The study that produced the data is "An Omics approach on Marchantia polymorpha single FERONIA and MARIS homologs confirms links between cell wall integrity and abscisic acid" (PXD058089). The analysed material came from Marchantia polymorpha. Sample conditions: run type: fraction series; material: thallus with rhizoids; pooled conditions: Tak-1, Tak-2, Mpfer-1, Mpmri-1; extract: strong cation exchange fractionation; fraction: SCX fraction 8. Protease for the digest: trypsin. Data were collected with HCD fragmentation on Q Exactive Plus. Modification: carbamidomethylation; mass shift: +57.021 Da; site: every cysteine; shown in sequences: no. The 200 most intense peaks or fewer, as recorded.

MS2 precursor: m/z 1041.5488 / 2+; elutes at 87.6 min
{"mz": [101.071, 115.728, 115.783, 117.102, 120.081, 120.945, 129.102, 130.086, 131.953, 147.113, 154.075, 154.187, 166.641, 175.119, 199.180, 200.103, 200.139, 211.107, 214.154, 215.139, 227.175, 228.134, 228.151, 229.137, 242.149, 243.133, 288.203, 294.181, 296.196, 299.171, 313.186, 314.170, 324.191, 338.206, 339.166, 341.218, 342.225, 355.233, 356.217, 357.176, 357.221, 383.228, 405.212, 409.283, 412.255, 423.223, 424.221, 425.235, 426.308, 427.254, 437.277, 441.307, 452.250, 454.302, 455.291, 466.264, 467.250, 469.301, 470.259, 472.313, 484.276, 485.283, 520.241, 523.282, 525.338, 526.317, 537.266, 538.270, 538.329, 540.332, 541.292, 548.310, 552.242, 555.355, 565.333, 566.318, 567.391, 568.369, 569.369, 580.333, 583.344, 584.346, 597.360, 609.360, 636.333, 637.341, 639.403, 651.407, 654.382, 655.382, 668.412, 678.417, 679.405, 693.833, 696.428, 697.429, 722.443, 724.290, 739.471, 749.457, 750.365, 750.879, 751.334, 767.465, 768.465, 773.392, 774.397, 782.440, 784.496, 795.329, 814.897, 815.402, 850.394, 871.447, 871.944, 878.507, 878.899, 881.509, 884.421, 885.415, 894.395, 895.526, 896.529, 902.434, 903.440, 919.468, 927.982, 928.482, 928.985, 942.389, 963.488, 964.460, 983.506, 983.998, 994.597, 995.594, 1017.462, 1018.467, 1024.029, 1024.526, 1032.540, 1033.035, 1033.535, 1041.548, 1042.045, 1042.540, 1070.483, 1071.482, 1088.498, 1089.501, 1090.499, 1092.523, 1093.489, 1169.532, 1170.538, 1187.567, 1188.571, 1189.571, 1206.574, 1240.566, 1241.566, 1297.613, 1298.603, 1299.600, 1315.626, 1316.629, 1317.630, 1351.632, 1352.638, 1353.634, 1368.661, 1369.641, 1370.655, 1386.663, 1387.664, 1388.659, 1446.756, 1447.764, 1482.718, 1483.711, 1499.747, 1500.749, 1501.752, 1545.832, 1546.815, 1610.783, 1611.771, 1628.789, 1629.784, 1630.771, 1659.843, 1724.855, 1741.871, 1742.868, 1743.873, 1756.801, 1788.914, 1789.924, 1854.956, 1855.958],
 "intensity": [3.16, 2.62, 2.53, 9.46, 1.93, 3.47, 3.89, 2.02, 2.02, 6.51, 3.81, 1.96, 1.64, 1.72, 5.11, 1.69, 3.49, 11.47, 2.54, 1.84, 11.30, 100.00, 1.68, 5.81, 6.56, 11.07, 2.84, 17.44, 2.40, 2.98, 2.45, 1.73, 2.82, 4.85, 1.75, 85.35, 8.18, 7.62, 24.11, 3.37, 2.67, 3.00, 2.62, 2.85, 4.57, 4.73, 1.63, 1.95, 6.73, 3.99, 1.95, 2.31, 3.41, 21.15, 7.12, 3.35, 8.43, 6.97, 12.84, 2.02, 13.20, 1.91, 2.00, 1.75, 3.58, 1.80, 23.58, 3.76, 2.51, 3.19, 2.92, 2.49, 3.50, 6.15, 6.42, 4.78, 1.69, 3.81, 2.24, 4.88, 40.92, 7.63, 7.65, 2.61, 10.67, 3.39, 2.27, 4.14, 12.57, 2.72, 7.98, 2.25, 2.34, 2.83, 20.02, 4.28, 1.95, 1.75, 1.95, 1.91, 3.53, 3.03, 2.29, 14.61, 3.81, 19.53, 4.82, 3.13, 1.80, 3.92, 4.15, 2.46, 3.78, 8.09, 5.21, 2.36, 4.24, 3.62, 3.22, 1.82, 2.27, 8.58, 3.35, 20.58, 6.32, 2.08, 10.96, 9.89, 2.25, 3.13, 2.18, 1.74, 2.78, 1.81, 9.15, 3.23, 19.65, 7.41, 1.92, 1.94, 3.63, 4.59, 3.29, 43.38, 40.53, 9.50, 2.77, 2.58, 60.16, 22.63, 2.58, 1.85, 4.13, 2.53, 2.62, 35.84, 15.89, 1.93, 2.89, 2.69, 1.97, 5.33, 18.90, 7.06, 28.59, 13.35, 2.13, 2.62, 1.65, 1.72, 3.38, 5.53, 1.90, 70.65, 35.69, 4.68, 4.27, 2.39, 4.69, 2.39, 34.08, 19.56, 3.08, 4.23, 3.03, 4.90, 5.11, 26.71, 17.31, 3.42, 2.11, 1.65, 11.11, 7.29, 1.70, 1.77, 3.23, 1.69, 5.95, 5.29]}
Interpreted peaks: 147.11 is y_1, 294.18 is y_2, 423.22 is y_3, 537.27 is y_4, 636.33 is y_5, 773.39 is y_6, 902.43 is y_7, 1017.46 is y_8, 1088.50 is y_9, 1187.57 is y_10, 1315.63 is y_11, 1386.66 is y_12, 693.83 is y_12++, 1499.75 is y_13, 1628.79 is y_14, 814.90 is y_14++, 1741.87 is y_15, 871.45 is y_15++, 1854.96 is y_16, 927.98 is y_16++, 228.13 is b_2, 341.22 is b_3, 454.30 is b_4, 583.34 is b_5, 696.43 is b_6, 767.47 is b_7, 895.53 is b_8, 994.60 is b_9, 1446.76 is b_13, 1545.83 is b_14, 1788.91 is b_16, 129.10 is y_1-H2O, 130.09 is y_1-NH3, 405.21 is y_3-H2O, 520.24 is y_4-NH3, 884.42 is y_7-H2O, 1070.48 is y_9-H2O, 1170.54 is y_10-NH3, 1297.61 is y_11-H2O, 1298.60 is y_11-NH3, 1368.66 is y_12-H2O, 1369.64 is y_12-NH3, 1482.72 is y_13-NH3, 1610.78 is y_14-H2O, 1724.86 is y_15-NH3, 919.47 is y_16-NH3++, 983.51 is y_17-NH3++, 211.11 is b_2-NH3, 324.19 is b_3-NH3, 437.28 is b_4-NH3, 565.33 is b_5-H2O, 566.32 is b_5-NH3, 678.42 is b_6-H2O, 679.41 is b_6-NH3, 749.46 is b_7-H2O, 200.14 is a_2, 426.31 is a_4, 739.47 is a_7, 1032.54 is p-H2O++, 1041.55 is p++, 199.18 is int(LL-CO), 200.10 is int(AQ), 214.15 is int(QL-CO), 215.14 is int(LE-CO), 227.18 is int(LL), 242.15 is int(QL), 243.13 is int(LE), 299.17 is int(AQV), 313.19 is int(IAQ), 314.17 is int(EIA), 338.21 is int(LLE-H2O), 355.23 is int(QLL), 356.22 is int(LLE), 412.26 is int(IAQV), 427.25 is int(LEIA), 469.30 is int(LLEI), 484.28 is int(QLLE), 101.07 is immonium Q, 120.08 is immonium F, 229.14 is b_2 M+1, 342.23 is b_3 M+1, 357.22 is int(LLE) M+1, 485.28 is int(QLLE) M+1, 538.27 is y_4 M+1, 584.35 is b_5 M+1, 637.34 is y_5 M+1, 697.43 is b_6 M+1, 768.47 is b_7 M+1, 774.40 is y_6 M+1, 815.40 is y_14++ M+1, 871.94 is y_15++ M+1, 896.53 is b_8 M+1, 903.44 is y_7 M+1, 928.48 is y_16++ M+1, 928.99 is y_16++ M+2, 995.59 is b_9 M+1, 1018.47 is y_8 M+1, 1033.04 is p-H2O++ M+1, 1033.54 is p-H2O++ M+2, 1042.05 is p++ M+1, 1042.54 is p++ M+2, 1071.48 is y_9-H2O M+1, 1089.50 is y_9 M+1, 1090.50 is y_9 M+2, 1188.57 is y_10 M+1, 1189.57 is y_10 M+2, 1299.60 is y_11-NH3 M+1, 1316.63 is y_11 M+1, 1317.63 is y_11 M+2, 1370.66 is y_12-NH3 M+1, 1387.66 is y_12 M+1, 1388.66 is y_12 M+2, 1447.76 is b_13 M+1, 1483.71 is y_13-NH3 M+1, 1500.75 is y_13 M+1, 1501.75 is y_13 M+2, 1629.78 is y_14 M+1, 1742.87 is y_15 M+1, 1743.87 is y_15 M+2, 1789.92 is b_16 M+1, 1855.96 is y_16 M+1
Proposed peptide: VQLLEIAQVADEHVNEFK - 0.99
Modifications: none; Molecular formula: C93H148N24O30; Monoisotopic mass: 2081.0793 Da; Precursor error: +1.8 ppm; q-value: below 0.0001; Source protein: UTP--glucose-1-phosphate uridylyltransferase (AXG93_267s1180, A0A176VMI2); Position in protein: 272-289; Neutral mass: 2081.083 Da; Order not fixed by the main ion series: V1-Q2